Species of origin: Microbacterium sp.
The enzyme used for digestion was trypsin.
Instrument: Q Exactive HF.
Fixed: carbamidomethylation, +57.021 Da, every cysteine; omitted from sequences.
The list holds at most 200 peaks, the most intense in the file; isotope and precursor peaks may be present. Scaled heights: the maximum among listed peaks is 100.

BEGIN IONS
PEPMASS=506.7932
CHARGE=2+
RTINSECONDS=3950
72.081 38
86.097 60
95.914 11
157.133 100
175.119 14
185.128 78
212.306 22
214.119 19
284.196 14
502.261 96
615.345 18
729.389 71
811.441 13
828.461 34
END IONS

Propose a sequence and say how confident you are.
ALVNLPTER (confident)

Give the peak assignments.
157.133	a2
502.261	y4
185.128	b2
729.389	y6
86.097	immonium L/I
72.081	immonium V
828.461	y7
214.119	internal VN
615.345	y5
175.119	y1
284.196	b3

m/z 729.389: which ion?
At m/z 729.389 the ion is y6, which denotes the last 6 residues (NLPTER), charge 1+.

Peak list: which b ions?
b2 and b3.